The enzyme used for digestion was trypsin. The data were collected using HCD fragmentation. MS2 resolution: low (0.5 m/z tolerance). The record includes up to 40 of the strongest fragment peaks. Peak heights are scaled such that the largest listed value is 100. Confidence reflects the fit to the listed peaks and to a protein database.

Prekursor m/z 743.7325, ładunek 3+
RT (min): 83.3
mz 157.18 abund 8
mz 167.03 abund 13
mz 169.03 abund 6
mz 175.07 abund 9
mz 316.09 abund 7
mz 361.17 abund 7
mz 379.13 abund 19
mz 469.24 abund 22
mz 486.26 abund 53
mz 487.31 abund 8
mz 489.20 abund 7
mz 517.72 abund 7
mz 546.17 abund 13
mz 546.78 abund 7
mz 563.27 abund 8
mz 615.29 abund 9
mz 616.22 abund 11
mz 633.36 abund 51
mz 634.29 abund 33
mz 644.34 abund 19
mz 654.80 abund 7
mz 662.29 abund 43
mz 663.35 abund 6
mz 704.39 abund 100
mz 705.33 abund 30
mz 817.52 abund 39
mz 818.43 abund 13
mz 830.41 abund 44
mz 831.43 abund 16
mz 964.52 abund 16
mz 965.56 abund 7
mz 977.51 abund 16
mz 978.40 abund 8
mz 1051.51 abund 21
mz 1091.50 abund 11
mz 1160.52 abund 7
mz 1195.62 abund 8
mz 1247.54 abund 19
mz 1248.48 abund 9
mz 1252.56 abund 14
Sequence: ALH[+57.0215]PSVPAFGGSSFLAFPTLR [55%]; or [+57.0215]-ALHPSVPAFGGSSFLAFPTLR [15%]
Identified fragments, assuming the first: 175.07 -> y1, 486.26 -> y4, 633.36 -> y5, 704.39 -> y6, 817.52 -> y7, 964.52 -> y8, 1051.51 -> y9, 1195.62 -> y11, 1252.56 -> y12, 379.13 -> b3, 563.27 -> b5, 662.29 -> b6, 830.41 -> b8, 977.51 -> b9, 489.20 -> b9++, 517.72 -> b10++, 1091.50 -> b11, 546.17 -> b11++, 469.24 -> y4-NH3, 615.29 -> y5-H2O, 616.22 -> y5-NH3, 167.03 -> b2-H2O, 361.17 -> b3-H2O, 644.34 -> b6-H2O, 1160.52 -> b12-H2O, 1247.54 -> b13-H2O, 487.31 -> y4 13C, 663.35 -> b6 13C, 705.33 -> y6 13C, 818.43 -> y7 13C, 831.43 -> b8 13C, 965.56 -> y8 13C, 978.40 -> b9 13C, 1248.48 -> b13-H2O 13C